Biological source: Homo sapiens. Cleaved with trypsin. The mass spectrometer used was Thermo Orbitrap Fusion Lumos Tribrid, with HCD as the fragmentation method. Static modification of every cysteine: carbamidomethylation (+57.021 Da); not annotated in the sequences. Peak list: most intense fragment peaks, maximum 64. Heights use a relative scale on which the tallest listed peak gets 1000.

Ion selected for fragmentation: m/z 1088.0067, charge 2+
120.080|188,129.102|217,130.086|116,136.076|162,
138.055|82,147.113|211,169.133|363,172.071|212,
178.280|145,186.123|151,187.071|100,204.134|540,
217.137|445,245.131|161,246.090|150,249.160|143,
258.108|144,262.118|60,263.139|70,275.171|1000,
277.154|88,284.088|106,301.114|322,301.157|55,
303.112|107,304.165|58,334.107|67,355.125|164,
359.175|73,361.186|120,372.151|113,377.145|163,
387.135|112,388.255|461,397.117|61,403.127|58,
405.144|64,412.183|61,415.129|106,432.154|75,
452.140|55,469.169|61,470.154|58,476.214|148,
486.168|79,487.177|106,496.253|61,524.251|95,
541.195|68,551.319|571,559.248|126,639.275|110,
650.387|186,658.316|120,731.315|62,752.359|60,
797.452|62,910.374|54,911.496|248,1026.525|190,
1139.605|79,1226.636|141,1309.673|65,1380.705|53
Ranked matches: {"IMNGEADAM(+15.99)SLDGGFVYIAGK": "near certain, 99%"}
Modifications: oxidation on M9 | Calculated mass: 2174.0024 Da | Precursor mass error: -1.6 ppm | Explained intensity: 74% | Measured neutral mass: 2173.999 Da | Order not shown by the fragments: I1-M2, G4-M9
What each peak is:
  147.11 y1
  204.13 y2
  275.17 y3
  388.26 y4
  551.32 y5
  650.39 y6
  797.45 y7
  911.50 y9
  1026.53 y10
  1139.61 y11
  1226.64 y12
  245.13 b2
  359.18 b3
  129.10 y1-H2O
  130.09 y1-NH3
  186.12 y2-H2O
  1309.67 y13-CH4SO
  1380.71 y14-CH4SO
  217.14 a2
  172.07 NG internal
  187.07 GE internal
  246.09 MN internal
  249.16 YI-CO internal
  258.11 GEA internal
  262.12 GGF internal
  263.14 VY internal
  277.15 YI internal
  301.11 NGE internal
  303.11 MNG internal
  304.17 GFV internal
  334.11 DAM(+15.99) internal
  361.19 GGFV internal
  372.15 NGEA internal
  377.15 DGGF internal
  405.14 ADAM(+15.99) internal
  432.15 MNGE internal
  120.08 immonium F
  136.08 immonium Y